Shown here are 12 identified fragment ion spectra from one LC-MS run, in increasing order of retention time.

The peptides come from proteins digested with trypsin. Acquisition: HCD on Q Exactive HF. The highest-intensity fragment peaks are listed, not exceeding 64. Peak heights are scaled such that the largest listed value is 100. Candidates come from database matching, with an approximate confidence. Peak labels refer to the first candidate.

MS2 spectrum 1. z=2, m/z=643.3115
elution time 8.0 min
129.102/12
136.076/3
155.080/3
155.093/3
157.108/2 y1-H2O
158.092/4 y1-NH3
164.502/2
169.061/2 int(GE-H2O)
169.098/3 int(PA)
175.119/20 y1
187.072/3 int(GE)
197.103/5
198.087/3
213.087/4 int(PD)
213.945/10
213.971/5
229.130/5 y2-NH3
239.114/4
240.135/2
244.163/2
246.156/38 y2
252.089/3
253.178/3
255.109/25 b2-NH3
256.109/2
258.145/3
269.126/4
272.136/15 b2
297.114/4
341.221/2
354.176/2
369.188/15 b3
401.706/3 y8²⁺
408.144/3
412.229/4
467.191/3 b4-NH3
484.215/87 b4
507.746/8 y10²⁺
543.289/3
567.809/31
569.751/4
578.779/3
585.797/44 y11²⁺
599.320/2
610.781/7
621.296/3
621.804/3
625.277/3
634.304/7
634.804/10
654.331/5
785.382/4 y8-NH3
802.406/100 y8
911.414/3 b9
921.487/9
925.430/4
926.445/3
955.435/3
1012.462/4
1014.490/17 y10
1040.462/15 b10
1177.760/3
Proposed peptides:
- DRPDPATTGEAR - 0.99
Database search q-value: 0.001

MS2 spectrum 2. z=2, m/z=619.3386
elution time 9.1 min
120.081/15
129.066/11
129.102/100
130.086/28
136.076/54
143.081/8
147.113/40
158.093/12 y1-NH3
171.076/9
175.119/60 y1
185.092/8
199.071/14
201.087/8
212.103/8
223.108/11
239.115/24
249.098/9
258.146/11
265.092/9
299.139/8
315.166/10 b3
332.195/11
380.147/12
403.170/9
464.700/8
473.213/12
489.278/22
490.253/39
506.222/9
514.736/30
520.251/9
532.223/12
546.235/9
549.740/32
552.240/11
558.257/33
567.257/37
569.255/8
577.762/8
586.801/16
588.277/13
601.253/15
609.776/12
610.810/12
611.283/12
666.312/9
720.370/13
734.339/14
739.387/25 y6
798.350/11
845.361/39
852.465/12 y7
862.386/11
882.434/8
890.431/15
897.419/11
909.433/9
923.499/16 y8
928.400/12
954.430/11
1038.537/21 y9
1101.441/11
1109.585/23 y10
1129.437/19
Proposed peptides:
- KADAINAEHIR - 0.99
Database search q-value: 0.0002

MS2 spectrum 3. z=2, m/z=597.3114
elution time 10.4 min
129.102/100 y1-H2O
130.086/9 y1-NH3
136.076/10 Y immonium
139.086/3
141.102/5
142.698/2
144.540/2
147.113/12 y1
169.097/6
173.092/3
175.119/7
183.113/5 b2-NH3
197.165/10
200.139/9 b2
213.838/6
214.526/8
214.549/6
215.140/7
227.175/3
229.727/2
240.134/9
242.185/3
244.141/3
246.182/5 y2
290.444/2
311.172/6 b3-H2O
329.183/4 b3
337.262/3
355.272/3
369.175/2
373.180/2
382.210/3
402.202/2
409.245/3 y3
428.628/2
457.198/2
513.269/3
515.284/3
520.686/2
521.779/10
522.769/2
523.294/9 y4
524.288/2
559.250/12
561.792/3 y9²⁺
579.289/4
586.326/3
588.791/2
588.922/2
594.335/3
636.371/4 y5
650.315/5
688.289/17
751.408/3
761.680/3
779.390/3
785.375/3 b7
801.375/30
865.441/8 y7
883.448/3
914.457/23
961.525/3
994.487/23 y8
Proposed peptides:
- AKENDLNYVK - 0.99
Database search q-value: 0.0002

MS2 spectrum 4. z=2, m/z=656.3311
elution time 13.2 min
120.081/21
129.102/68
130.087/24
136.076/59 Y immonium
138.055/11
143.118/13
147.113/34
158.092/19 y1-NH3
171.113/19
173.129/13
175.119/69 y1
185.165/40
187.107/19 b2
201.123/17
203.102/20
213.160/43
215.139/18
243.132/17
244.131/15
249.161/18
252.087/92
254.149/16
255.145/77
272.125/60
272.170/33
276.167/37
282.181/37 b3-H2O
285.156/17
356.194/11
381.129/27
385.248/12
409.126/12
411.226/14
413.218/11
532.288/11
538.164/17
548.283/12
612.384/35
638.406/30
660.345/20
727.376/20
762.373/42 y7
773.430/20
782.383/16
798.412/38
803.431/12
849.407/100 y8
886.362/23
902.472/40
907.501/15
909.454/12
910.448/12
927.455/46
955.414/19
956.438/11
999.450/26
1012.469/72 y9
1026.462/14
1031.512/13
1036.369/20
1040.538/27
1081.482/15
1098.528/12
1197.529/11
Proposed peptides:
- VSIYSGSSEVQR - 0.90
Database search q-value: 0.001

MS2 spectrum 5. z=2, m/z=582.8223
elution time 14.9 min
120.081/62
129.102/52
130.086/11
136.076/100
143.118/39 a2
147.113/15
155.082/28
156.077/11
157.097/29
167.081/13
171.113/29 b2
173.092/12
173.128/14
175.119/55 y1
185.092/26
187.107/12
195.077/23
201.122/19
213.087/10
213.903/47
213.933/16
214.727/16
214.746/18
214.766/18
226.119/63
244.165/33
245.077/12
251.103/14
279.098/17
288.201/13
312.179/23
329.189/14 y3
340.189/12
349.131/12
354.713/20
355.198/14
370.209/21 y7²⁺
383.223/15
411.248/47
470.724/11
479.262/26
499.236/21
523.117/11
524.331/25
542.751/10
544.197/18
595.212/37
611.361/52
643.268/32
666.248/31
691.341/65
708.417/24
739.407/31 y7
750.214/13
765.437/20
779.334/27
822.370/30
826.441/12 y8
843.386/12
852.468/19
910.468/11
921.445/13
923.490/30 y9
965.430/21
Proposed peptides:
- GIAPSPALEGPR - 0.90
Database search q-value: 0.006

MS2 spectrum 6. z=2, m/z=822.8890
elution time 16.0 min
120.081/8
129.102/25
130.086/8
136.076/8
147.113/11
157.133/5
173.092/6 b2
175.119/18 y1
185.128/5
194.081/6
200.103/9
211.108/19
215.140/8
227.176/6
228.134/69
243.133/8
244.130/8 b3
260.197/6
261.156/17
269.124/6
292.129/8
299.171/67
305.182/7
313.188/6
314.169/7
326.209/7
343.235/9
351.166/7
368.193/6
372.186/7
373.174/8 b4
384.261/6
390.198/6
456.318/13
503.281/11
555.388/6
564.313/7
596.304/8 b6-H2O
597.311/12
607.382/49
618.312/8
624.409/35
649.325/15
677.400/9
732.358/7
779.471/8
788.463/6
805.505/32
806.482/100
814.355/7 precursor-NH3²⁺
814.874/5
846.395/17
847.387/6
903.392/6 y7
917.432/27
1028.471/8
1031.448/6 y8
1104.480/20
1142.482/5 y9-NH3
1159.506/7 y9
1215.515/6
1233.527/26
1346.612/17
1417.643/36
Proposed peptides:
- TAAELQQDWDTNPR - 0.90
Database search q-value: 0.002

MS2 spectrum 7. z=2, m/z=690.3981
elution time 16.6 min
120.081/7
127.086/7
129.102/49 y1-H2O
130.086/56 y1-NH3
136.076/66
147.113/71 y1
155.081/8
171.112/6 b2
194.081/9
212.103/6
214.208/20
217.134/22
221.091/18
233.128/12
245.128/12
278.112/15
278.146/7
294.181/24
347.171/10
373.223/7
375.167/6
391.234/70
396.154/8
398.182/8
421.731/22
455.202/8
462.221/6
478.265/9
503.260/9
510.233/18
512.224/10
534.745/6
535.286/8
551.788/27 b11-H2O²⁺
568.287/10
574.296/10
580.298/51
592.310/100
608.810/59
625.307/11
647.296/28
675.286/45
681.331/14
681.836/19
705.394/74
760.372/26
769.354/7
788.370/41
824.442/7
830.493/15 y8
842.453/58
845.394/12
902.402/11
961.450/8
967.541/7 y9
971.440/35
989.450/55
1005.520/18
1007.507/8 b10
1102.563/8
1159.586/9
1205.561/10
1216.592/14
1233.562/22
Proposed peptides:
- AVLEHGIETGIIK - 0.90
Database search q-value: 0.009

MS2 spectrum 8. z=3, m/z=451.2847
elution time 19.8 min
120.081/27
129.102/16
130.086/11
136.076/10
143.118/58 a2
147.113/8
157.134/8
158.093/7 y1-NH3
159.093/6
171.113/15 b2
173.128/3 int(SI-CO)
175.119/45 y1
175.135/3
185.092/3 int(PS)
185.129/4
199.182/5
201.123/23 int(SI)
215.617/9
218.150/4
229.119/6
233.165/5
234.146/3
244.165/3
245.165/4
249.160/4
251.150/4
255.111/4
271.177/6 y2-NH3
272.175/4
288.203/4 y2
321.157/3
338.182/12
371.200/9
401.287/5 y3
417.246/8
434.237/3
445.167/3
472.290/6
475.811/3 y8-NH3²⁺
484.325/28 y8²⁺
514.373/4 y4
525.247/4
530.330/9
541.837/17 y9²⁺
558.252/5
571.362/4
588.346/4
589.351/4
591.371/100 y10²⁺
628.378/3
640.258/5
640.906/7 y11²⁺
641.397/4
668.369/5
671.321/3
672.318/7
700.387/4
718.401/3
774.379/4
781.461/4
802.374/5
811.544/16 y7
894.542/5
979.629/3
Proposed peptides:
- AVVDRPSIILLR - 0.99
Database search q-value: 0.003

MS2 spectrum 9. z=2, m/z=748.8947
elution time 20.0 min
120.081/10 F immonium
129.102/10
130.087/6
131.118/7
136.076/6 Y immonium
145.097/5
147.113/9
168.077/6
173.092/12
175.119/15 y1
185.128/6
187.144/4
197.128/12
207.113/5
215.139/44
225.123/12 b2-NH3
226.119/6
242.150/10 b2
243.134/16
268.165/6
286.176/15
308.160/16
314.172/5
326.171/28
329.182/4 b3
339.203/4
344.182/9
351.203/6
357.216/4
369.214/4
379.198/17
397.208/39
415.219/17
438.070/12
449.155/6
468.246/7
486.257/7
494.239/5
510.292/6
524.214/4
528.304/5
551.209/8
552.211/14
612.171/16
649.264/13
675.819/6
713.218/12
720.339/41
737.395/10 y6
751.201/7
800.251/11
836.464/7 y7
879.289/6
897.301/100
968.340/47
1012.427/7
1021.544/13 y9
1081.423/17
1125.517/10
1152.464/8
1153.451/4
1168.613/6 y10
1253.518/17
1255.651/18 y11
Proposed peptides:
- LQSFGQVTNAYIR - 0.90
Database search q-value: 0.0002

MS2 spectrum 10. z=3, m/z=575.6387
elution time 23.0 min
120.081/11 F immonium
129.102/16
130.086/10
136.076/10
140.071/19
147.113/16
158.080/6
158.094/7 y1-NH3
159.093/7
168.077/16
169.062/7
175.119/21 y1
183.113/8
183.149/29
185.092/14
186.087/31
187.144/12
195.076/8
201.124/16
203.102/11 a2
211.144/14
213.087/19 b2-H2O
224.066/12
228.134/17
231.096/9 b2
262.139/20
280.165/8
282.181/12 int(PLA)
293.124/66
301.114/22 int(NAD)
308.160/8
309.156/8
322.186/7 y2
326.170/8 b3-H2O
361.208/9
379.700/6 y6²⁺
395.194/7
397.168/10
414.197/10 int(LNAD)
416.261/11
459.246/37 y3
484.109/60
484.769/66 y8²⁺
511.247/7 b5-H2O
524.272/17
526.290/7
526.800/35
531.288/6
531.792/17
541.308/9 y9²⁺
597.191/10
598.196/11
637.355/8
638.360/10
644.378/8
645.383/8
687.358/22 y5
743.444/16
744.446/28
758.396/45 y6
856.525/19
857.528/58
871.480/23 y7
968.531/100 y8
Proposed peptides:
- ETLNADIPLAIDHFR - 0.99
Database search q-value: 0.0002

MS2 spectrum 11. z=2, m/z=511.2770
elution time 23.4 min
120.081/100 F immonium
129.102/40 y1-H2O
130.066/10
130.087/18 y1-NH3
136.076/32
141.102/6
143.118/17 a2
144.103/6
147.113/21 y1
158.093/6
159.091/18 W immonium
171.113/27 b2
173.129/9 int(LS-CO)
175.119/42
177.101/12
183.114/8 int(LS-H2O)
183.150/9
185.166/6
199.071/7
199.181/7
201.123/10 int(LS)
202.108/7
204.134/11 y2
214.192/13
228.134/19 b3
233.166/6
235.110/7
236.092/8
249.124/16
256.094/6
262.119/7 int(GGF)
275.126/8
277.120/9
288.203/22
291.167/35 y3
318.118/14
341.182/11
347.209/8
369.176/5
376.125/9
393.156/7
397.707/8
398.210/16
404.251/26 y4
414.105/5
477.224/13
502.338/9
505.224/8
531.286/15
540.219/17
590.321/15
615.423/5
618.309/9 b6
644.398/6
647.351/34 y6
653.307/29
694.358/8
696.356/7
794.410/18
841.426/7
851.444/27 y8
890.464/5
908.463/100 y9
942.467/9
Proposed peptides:
- IGGFGWLSGK - 0.99
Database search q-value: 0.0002

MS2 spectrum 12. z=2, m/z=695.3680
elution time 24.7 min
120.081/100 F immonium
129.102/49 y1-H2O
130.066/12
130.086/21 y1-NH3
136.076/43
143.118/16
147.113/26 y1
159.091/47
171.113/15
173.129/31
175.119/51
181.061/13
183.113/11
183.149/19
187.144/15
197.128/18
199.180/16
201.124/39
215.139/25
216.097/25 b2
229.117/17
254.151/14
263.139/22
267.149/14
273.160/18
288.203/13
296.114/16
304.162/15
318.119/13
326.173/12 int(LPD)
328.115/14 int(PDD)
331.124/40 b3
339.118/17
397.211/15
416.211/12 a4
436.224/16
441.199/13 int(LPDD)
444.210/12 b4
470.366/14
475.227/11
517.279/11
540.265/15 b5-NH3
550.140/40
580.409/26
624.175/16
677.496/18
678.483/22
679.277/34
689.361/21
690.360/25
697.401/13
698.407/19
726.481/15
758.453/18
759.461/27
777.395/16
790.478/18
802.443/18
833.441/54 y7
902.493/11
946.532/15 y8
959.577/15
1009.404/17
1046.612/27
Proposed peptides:
- SQDLLPDDLVFK - 0.90
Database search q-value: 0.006